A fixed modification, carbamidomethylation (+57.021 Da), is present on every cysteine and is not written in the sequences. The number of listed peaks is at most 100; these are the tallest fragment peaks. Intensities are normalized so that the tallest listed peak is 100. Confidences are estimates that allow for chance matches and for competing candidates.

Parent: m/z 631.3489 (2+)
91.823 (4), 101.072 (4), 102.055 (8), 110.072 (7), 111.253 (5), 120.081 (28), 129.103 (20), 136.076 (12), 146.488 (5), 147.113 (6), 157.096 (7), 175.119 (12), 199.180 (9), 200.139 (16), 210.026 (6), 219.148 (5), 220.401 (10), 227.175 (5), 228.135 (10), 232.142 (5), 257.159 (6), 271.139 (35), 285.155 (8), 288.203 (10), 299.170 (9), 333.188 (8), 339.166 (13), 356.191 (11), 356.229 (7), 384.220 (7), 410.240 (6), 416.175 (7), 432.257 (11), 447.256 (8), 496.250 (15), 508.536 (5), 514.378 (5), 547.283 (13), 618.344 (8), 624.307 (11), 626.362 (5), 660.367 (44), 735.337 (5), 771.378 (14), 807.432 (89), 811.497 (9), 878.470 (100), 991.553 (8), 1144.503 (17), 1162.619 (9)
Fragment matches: y1 at 175.119, y2 at 232.142, y3 at 333.188, y4 at 432.257, y5 at 547.283, y6 at 660.367, y7 at 807.432, y8 at 878.470, y9 at 991.553, y11 at 1162.619, b2 at 157.096, b3 at 271.139, b4 at 384.220, a2 at 129.103, a4 at 356.229, internal-NL-CO at 200.139, internal-NL at 228.135, internal-GNL at 285.155, internal-NLA at 299.170, internal-GNLA at 356.191, Imm-F at 120.081
Proposed sequence: VGNLAFLDVTGR [very strong, 99%]
Mods: none
Mass error: +0.5 ppm
Intensity explained: 66%
Cleavages seen: 11 of 11
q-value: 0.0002

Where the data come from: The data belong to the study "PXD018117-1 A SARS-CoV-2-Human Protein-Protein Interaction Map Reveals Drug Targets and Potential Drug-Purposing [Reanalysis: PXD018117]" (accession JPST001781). The proteins were cleaved with trypsin. MS instrument: Q Exactive Plus.